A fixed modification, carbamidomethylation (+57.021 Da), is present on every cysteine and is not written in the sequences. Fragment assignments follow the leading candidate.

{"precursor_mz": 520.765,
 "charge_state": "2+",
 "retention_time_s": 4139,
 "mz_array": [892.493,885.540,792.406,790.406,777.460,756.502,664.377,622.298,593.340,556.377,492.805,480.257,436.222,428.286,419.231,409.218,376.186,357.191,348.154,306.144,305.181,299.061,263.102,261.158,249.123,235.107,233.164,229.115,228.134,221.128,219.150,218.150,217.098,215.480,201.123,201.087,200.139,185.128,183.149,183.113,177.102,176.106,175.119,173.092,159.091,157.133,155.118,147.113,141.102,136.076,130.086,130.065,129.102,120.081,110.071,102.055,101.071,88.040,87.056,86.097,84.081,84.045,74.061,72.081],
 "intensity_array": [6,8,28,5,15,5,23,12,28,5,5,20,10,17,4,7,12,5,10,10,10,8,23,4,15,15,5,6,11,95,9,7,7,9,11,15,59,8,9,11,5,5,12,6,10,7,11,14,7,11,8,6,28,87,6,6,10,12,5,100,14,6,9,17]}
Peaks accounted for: 74.061 (a1); 84.081 (immonium K-NH3); 86.097 (immonium L/I); 120.081 (immonium F); 129.102 (y1-H2O); 130.086 (y1-NH3); 147.113 (y1); 159.091 (immonium W); 221.128 (a2); 249.123 (b2); 305.181 (y3); 306.144 (b3); 357.191 (GIW internal); 419.231 (b4); 436.222 (y4); 622.298 (y5); 792.406 (y7)
First choice: TFGIWMGTK, near certain
PTMs: none
Chemical formula: C49H73N11O12S
Calculated mass: 1039.5161 Da
Cleavages seen: 6 of 8
Observed mass: 1039.515 Da

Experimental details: Digestion enzyme: trypsin. Instrument and fragmentation method: Q Exactive HF-X, HCD.